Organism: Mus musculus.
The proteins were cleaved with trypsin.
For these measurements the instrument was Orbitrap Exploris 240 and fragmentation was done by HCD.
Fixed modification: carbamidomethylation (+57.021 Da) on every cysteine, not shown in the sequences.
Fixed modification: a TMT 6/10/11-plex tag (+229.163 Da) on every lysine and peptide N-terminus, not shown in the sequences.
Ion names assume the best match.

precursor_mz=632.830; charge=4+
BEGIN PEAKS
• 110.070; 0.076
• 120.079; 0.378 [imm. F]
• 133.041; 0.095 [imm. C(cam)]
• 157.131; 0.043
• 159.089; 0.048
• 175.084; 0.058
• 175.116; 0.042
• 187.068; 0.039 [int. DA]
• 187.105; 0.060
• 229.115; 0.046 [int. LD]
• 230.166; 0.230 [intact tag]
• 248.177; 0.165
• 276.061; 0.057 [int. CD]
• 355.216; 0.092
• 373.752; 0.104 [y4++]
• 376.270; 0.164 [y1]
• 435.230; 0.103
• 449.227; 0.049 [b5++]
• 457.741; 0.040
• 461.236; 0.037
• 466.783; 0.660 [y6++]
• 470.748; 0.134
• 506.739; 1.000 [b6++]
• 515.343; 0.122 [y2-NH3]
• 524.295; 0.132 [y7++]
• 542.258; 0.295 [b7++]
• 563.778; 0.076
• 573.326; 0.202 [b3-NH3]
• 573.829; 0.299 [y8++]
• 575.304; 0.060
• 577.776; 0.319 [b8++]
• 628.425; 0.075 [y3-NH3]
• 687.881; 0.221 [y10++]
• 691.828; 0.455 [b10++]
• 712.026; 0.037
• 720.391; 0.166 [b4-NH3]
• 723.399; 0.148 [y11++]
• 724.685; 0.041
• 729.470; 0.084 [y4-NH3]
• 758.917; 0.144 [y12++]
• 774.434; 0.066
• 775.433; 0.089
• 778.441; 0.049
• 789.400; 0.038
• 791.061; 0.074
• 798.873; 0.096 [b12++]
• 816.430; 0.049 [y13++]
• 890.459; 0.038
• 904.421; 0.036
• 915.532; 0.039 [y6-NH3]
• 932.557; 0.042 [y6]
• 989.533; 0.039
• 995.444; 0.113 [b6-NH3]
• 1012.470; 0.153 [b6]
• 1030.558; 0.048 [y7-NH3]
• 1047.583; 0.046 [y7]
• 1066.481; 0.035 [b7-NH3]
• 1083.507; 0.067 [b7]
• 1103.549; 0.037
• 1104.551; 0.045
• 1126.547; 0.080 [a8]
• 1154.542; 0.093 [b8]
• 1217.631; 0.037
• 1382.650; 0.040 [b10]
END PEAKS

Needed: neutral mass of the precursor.
2527.291 Da, calculated as (m/z − 1.00728) × 4.

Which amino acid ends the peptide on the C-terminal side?
Residue: lysine (K).

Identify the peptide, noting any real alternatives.
RGFFCDAALDVDGETLRK, probability 99%

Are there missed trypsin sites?
2 missed: after R1 and R17.

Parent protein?
Intercellular adhesion molecule 5 (Icam5, Q60625), residues 379 to 396.

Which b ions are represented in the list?
b5, b6, b7, b8, b10 and b12.